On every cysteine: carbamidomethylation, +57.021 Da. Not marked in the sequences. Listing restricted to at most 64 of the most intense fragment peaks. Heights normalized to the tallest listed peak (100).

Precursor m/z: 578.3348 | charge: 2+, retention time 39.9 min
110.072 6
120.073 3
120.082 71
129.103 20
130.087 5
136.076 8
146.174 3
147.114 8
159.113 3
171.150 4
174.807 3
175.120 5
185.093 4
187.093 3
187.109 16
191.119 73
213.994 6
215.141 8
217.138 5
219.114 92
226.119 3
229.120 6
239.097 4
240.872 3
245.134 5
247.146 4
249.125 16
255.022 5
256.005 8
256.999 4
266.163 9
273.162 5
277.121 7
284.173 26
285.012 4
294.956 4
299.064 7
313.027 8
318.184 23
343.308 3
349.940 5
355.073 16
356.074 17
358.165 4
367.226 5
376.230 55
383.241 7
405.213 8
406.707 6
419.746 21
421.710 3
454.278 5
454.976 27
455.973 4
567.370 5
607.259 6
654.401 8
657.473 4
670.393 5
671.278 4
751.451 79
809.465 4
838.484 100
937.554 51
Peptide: AFVSPSLAVHK, 99%
PTMs: none
Molecular formula: C54H86N14O14
Theoretical neutral mass: 1154.6448 Da
Bond coverage: 9 of 10
Protein: Transcriptional repressor p66-alpha (GATAD2A, Q86YP4)
Precursor neutral mass: 1154.655 Da
Order not shown by the fragments: A1-F2
Peak labels: {"y1+": 147.114, "y2+": 284.173, "y3+": 383.241, "y4+": 454.278, "y5+": 567.370, "y6+": 654.401, "y7+": 751.451, "y7++": 376.230, "y8+": 838.484, "y8++": 419.746, "y9+": 937.554, "b2+": 219.114, "b3+": 318.184, "b4+": 405.213, "y1-H2O+": 129.103, "y1-NH3+": 130.087, "y2-H2O+": 266.163, "y7-H2O++": 367.226, "a2+": 191.119, "int VS-CO": 159.113, "int SP": 185.093, "int VS": 187.109, "int FV": 247.146, "immonium H": 110.072, "immonium F": 120.082}

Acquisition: The sample under study is from Homo sapiens. Fragmentation used: HCD.